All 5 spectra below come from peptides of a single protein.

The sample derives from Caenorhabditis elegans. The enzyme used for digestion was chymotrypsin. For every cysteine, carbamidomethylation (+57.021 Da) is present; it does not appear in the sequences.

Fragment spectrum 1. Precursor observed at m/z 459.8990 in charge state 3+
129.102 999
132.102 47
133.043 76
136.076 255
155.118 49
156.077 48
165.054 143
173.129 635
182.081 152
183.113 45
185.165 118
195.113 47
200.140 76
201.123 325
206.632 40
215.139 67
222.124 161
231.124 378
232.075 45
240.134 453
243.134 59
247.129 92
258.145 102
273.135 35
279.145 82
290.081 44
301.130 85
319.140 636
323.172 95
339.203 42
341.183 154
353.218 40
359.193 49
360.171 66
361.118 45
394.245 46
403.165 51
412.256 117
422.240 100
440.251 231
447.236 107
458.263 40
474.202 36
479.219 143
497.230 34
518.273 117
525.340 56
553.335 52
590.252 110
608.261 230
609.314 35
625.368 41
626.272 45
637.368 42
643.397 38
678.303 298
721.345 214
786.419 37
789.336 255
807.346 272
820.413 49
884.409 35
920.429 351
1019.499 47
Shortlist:
- EKTVIECAKHY (prob. 0.99)
Peak annotations:
129.102 999 n/a
132.102 47 n/a
133.043 76 immonium C(cam)
136.076 255 immonium Y
155.118 49 n/a
156.077 48 n/a
165.054 143 n/a
173.129 635 n/a
182.081 152 y1
183.113 45 n/a
185.165 118 n/a
195.113 47 n/a
200.140 76 n/a
201.123 325 n/a
206.632 40 n/a
215.139 67 n/a
222.124 161 n/a
231.124 378 n/a
232.075 45 n/a
240.134 453 b2-18
243.134 59 n/a
247.129 92 n/a
258.145 102 b2
273.135 35 n/a
279.145 82 n/a
290.081 44 n/a
301.130 85 y2-18
319.140 636 y2
323.172 95 n/a
339.203 42 n/a
341.183 154 b3-18
353.218 40 n/a
359.193 49 b3
360.171 66 int(CAK)
361.118 45 int(ECA)
394.245 46 n/a
403.165 51 int(IEC)
412.256 117 n/a
422.240 100 n/a
440.251 231 b4-18
447.236 107 y3
458.263 40 b4
474.202 36 int(IECA)
479.219 143 n/a
497.230 34 int(CAKH)
518.273 117 y4
525.340 56 n/a
553.335 52 b5-18
590.252 110 n/a
608.261 230 n/a
609.314 35 n/a
625.368 41 n/a
626.272 45 n/a
637.368 42 n/a
643.397 38 n/a
678.303 298 y5
721.345 214 n/a
786.419 37 n/a
789.336 255 y6-18
807.346 272 y6
820.413 49 n/a
884.409 35 n/a
920.429 351 y7
1019.499 47 y8

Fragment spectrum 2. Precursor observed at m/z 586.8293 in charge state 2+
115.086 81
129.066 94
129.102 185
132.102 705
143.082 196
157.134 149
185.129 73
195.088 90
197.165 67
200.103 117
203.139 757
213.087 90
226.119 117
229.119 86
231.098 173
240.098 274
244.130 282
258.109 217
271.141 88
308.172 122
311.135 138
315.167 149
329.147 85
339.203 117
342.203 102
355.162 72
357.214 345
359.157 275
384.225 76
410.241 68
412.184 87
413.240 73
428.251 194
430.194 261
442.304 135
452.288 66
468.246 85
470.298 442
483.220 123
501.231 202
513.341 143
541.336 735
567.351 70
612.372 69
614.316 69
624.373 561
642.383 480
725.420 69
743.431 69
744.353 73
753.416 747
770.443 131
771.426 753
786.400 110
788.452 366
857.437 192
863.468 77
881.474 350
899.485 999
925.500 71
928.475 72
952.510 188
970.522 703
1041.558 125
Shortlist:
- KDILATEQAAL (prob. 0.99)
Peak annotations:
115.086 81 int(AA-28)
129.066 94 n/a
129.102 185 n/a
132.102 705 y1
143.082 196 int(AA)
157.134 149 n/a
185.129 73 y2-18
195.088 90 n/a
197.165 67 n/a
200.103 117 int(QA)
203.139 757 y2
213.087 90 int(TE-18)
226.119 117 b2-18
229.119 86 int(DI)
231.098 173 int(TE)
240.098 274 int(EQ-18)
244.130 282 b2
258.109 217 int(EQ)
271.141 88 int(QAA)
308.172 122 n/a
311.135 138 int(EQA-18)
315.167 149 n/a
329.147 85 int(EQA)
339.203 117 b3-18
342.203 102 int(DIL)
355.162 72 n/a
357.214 345 b3
359.157 275 int(TEQ)
384.225 76 y4-18
410.241 68 n/a
412.184 87 n/a
413.240 73 int(DILA)
428.251 194 n/a
430.194 261 int(ATEQ)
442.304 135 a4
452.288 66 b4-18
468.246 85 n/a
470.298 442 b4
483.220 123 n/a
501.231 202 n/a
513.341 143 a5
541.336 735 b5
567.351 70 n/a
612.372 69 n/a
614.316 69 y6-18
624.373 561 b6-18
642.383 480 b6
725.420 69 n/a
743.431 69 a7
744.353 73 n/a
753.416 747 b7-18
770.443 131 n/a
771.426 753 b7
786.400 110 n/a
788.452 366 n/a
857.437 192 n/a
863.468 77 n/a
881.474 350 b8-18
899.485 999 b8
925.500 71 n/a
928.475 72 n/a
952.510 188 b9-18
970.522 703 b9
1041.558 125 b10

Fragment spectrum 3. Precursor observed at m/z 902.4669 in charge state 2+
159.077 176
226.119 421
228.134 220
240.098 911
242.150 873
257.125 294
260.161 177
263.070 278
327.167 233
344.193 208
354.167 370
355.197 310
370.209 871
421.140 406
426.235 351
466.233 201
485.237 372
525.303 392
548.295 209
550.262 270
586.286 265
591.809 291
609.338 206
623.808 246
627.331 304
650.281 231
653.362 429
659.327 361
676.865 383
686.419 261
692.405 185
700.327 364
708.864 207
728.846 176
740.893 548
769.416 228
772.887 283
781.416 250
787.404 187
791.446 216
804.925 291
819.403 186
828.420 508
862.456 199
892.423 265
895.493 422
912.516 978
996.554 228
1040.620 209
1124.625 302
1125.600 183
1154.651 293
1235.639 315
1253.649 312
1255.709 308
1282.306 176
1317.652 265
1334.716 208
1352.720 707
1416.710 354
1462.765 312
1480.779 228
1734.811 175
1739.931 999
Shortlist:
- ASM(+15.99)DKTNKPEKAVQQL (prob. 0.99)
Peak annotations:
159.077 176 b2
226.119 421 n/a
228.134 220 n/a
240.098 911 n/a
242.150 873 y2-18
257.125 294 n/a
260.161 177 y2
263.070 278 n/a
327.167 233 n/a
344.193 208 int(KTN)
354.167 370 n/a
355.197 310 int(KPE)
370.209 871 y3-18
421.140 406 b4
426.235 351 int(PEKA)
466.233 201 n/a
485.237 372 b5-64
525.303 392 int(PEKAV)
548.295 209 n/a
550.262 270 n/a
586.286 265 b6-64
591.809 291 n/a
609.338 206 n/a
623.808 246 b11^2
627.331 304 n/a
650.281 231 b6
653.362 429 int(PEKAVQ)
659.327 361 b12^2
676.865 383 n/a
686.419 261 y6
692.405 185 y12^2
700.327 364 b7-64
708.864 207 b13^2
728.846 176 n/a
740.893 548 n/a
769.416 228 n/a
772.887 283 b14^2
781.416 250 n/a
787.404 187 n/a
791.446 216 n/a
804.925 291 n/a
819.403 186 n/a
828.420 508 b15-17^2
862.456 199 n/a
892.423 265 b8
895.493 422 y8-17
912.516 978 y8
996.554 228 n/a
1040.620 209 y9
1124.625 302 n/a
1125.600 183 n/a
1154.651 293 y10
1235.639 315 n/a
1253.649 312 b12-64
1255.709 308 y11
1282.306 176 n/a
1317.652 265 b12
1334.716 208 n/a
1352.720 707 b13-64
1416.710 354 b13
1462.765 312 n/a
1480.779 228 b14-64
1734.811 175 n/a
1739.931 999 n/a

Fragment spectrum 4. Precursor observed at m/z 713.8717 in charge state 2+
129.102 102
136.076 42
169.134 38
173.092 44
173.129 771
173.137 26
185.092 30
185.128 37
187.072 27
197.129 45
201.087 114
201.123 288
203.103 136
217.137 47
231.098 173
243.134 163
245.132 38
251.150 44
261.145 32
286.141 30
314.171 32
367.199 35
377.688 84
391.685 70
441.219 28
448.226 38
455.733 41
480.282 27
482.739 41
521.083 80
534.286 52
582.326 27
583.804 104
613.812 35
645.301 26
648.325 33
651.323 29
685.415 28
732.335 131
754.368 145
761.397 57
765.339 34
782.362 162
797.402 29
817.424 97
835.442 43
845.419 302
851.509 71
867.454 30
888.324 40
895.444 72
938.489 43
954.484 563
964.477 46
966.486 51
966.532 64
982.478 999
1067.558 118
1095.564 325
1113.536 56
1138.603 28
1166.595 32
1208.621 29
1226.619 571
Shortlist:
- TVMEDRLHIAEL (prob. 0.99)
Peak annotations:
129.102 102 n/a
136.076 42 n/a
169.134 38 n/a
173.092 44 int(AE-28)
173.129 771 a2
173.137 26 n/a
185.092 30 n/a
185.128 37 int(IA)
187.072 27 n/a
197.129 45 n/a
201.087 114 int(AE)
201.123 288 b2
203.103 136 n/a
217.137 47 n/a
231.098 173 n/a
243.134 163 y2-18
245.132 38 n/a
251.150 44 int(LH)
261.145 32 y2
286.141 30 n/a
314.171 32 y3-18
367.199 35 n/a
377.688 84 n/a
391.685 70 n/a
441.219 28 n/a
448.226 38 n/a
455.733 41 n/a
480.282 27 n/a
482.739 41 b8-18^2
521.083 80 n/a
534.286 52 n/a
582.326 27 y5
583.804 104 b10^2
613.812 35 y10^2
645.301 26 n/a
648.325 33 b11^2
651.323 29 n/a
685.415 28 n/a
732.335 131 b6
754.368 145 n/a
761.397 57 n/a
765.339 34 n/a
782.362 162 n/a
797.402 29 n/a
817.424 97 a7
835.442 43 n/a
845.419 302 b7
851.509 71 y7
867.454 30 n/a
888.324 40 n/a
895.444 72 n/a
938.489 43 n/a
954.484 563 a8
964.477 46 n/a
966.486 51 n/a
966.532 64 y8
982.478 999 b8
1067.558 118 n/a
1095.564 325 b9
1113.536 56 n/a
1138.603 28 a10
1166.595 32 b10
1208.621 29 n/a
1226.619 571 y10

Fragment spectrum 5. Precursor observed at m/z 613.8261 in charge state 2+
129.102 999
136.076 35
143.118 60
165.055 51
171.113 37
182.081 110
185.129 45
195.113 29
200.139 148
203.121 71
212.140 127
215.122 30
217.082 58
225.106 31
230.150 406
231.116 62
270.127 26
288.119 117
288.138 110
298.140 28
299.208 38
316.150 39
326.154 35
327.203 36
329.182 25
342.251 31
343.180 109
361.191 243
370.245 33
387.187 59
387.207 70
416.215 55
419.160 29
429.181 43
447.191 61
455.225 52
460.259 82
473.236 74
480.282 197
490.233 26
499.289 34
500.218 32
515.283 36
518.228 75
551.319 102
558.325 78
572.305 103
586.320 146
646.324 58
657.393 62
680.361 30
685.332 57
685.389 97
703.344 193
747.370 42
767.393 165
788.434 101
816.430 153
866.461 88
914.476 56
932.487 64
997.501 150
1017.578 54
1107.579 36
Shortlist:
- TKMVSEAKGIY (prob. 0.99)
Peak annotations:
129.102 999 n/a
136.076 35 immonium Y
143.118 60 n/a
165.055 51 n/a
171.113 37 n/a
182.081 110 y1
185.129 45 n/a
195.113 29 n/a
200.139 148 n/a
203.121 71 n/a
212.140 127 b2-18
215.122 30 n/a
217.082 58 n/a
225.106 31 n/a
230.150 406 b2
231.116 62 n/a
270.127 26 n/a
288.119 117 int(SEA)
288.138 110 n/a
298.140 28 int(VSE-18)
299.208 38 int(KGI)
316.150 39 int(VSE)
326.154 35 n/a
327.203 36 n/a
329.182 25 int(EAK)
342.251 31 n/a
343.180 109 b3-18
361.191 243 b3
370.245 33 int(AKGI)
387.187 59 int(VSEA)
387.207 70 n/a
416.215 55 int(SEAK)
419.160 29 n/a
429.181 43 n/a
447.191 61 int(MVSE)
455.225 52 n/a
460.259 82 b4
473.236 74 n/a
480.282 197 y4
490.233 26 n/a
499.289 34 n/a
500.218 32 n/a
515.283 36 n/a
518.228 75 n/a
551.319 102 y5
558.325 78 n/a
572.305 103 n/a
586.320 146 n/a
646.324 58 n/a
657.393 62 n/a
680.361 30 y6
685.332 57 n/a
685.389 97 n/a
703.344 193 n/a
747.370 42 b7
767.393 165 y7
788.434 101 n/a
816.430 153 n/a
866.461 88 y8
914.476 56 b9-18
932.487 64 b9
997.501 150 y9
1017.578 54 n/a
1107.579 36 y10-18

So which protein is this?
Synaptonemal complex protein 4 (syp-4, Q9N5K3).

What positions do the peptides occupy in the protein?
TKMVSEAKGIY (49-59), TVMEDRLHIAEL (87-98), EKTVIECAKHY (215-225), ASMDKTNKPEKAVQQL (273-288), KDILATEQAAL (436-446).

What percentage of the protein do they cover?
61 of the 605 residues, or 10%.